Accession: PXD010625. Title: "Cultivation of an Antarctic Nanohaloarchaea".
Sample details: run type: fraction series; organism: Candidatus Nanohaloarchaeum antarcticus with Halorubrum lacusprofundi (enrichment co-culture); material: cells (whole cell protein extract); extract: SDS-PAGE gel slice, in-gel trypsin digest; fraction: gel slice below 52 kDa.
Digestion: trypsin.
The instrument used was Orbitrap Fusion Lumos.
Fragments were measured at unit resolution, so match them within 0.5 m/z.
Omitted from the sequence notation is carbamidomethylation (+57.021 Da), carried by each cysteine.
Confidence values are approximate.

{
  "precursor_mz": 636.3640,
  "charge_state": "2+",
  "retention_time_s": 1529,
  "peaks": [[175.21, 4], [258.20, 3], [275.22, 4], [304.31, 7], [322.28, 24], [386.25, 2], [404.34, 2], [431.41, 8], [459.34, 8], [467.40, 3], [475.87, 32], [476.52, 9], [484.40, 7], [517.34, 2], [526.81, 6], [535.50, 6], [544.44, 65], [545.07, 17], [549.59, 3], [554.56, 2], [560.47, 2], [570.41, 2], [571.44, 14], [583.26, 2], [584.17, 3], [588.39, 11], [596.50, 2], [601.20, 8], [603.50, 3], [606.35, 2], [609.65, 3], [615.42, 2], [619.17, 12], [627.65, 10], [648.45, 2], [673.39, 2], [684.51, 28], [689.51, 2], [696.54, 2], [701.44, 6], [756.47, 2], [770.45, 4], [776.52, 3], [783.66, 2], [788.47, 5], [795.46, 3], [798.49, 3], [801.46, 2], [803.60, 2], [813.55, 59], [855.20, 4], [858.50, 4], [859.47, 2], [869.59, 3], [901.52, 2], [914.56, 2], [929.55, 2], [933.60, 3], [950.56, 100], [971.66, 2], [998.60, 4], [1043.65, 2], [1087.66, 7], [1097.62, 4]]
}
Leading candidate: ALHHELSPLVR
Reliability: near certain
Mods: none | Elemental formula: C57H94N18O15 | Precursor error: -0.9 ppm | Matched intensity: 75% | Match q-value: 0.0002 | Precursor neutral mass: 1270.713 Da
Peak assignments: 950.56 = y8, 544.44 = y9^2+, 813.55 = y7, 475.87 = y8^2+, 684.51 = y6, 322.28 = b3, 571.44 = y5, 588.39 = b5, 627.65 = p-H2O^2+, 459.34 = b4, 431.41 = a4, 484.40 = y4, 1087.66 = y9, 304.31 = b3-H2O, 701.44 = b6, 788.47 = b7, 175.21 = y1, 1097.62 = b10, 770.45 = b7-H2O, 998.60 = b9, 795.46 = y7-H2O, 933.60 = y8-NH3, 467.40 = y4-NH3